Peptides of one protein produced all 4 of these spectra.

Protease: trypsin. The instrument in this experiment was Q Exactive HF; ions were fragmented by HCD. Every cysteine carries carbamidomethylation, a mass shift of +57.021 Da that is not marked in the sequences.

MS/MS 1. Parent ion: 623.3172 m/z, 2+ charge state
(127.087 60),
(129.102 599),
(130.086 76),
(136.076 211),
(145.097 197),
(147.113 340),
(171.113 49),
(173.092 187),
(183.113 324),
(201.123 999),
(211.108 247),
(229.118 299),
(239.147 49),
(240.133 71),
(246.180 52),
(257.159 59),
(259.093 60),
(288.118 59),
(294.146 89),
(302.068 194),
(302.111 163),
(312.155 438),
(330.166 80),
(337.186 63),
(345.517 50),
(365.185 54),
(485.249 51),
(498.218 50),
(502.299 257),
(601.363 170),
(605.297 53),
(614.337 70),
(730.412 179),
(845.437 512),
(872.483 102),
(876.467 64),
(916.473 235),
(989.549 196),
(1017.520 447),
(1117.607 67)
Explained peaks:
y1-H2O 129.102
y1-NH3 130.086
internal TA-CO 145.097
y1 147.113
internal AV 171.113
internal TA 173.092
a2 201.123
b2-H2O 211.108
b2 229.118
y2 246.180
internal TAD 288.118
b3-H2O 312.155
b3 330.166
b5-H2O 498.218
y5 502.299
y6 601.363
y7 730.412
y8 845.437
y9 916.473
y10 1017.520
Hits: {"EVTADEVNAAVK": "very strong"}

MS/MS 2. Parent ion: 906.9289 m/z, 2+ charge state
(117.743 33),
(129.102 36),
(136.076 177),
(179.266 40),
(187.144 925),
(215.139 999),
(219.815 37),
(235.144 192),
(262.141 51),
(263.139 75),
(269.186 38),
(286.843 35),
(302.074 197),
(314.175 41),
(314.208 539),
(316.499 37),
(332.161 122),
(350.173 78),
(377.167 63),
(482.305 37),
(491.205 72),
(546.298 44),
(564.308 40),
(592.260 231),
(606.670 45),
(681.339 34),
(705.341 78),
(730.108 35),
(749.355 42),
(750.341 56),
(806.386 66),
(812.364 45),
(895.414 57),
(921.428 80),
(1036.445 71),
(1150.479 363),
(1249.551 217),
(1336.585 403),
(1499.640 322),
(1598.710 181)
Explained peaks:
y1-H2O 129.102
Y immonium 136.076
a2 187.144
b2 215.139
internal VY-CO 235.144
y2 262.141
internal VY 263.139
b3 314.208
internal VYS-H2O 332.161
internal VYS 350.173
y3 377.167
y4 491.205
b5-H2O 546.298
b5 564.308
y5 592.260
y6 705.341
y13 2+ 750.341
y7 806.386
y8 921.428
y9 1036.445
y10 1150.479
y11 1249.551
y12 1336.585
y13 1499.640
y14 1598.710
Hits: {"TIVYSVNDDTLTNDDK": "very strong"}

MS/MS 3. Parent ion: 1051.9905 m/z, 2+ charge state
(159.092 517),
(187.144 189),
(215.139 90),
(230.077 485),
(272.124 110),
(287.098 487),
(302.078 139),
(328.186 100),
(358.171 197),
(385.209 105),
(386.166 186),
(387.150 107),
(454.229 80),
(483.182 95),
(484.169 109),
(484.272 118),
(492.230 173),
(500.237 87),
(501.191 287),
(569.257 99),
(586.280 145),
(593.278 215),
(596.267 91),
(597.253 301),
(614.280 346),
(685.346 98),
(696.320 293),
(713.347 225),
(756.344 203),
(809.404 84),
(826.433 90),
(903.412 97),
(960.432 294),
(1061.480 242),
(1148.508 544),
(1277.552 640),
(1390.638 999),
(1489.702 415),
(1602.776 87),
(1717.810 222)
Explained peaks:
b2 230.077
internal DGV 272.124
b3 287.098
internal VDL 328.186
a4 358.171
internal GVDL 385.209
b4 386.166
internal DGVD 387.150
b5-H2O 483.182
b5-NH3 484.169
y4 492.230
b5 501.191
a6 586.280
y5 593.278
b6-H2O 596.267
b6-NH3 597.253
b6 614.280
b7-NH3 696.320
b7 713.347
y6 756.344
b8-NH3 809.404
b8 826.433
y7 903.412
y8 960.432
y9 1061.480
y10 1148.508
y11 1277.552
y12 1390.638
y13 1489.702
y14 1602.776
y15 1717.810
Hits: {"NDGVDLVLESTGFYTSEEK": "very strong"}

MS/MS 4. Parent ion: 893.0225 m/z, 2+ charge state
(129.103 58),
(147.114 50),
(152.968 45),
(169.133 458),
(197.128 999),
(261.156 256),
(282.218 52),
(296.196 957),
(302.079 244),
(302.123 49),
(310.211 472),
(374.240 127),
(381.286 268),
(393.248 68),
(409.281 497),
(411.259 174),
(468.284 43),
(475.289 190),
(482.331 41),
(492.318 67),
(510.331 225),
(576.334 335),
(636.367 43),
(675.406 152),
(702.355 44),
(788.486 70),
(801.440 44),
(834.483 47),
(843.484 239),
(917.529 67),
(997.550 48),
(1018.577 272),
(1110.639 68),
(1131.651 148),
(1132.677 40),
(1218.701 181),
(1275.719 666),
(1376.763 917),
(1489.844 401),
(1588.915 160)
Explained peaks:
y1-H2O 129.103
y1 147.114
a2 169.133
b2 197.128
y2 261.156
b3 296.196
internal PVI 310.211
y3 374.240
a4 381.286
b4 409.281
internal PVIT 411.259
internal PVITG 468.284
y4 475.289
a5 482.331
b5-H2O 492.318
b5 510.331
y5 576.334
b7-H2O 636.367
y6 675.406
y7 788.486
y16-H2O 2+ 834.483
y16 2+ 843.484
y8 917.529
b10 997.550
y9 1018.577
b11 1110.639
y10 1131.651
y11 1218.701
y12 1275.719
y13 1376.763
y14 1489.844
y15 1588.915
Hits: {"VPVITGSLTELVTTLNK": "very strong"}

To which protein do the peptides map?
Glyceraldehyde-3-phosphate dehydrogenase (BSQ49_03160, A0A3Q8CSH0, Liquorilactobacillus hordei).

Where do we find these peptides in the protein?
NDGVDLVLESTGFYTSEEK (89-107), TIVYSVNDDTLTNDDK (130-145), VPVITGSLTELVTTLNK (236-252), EVTADEVNAAVK (253-264).

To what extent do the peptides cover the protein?
The protein has 337 residues and they cover 64 of them (19%).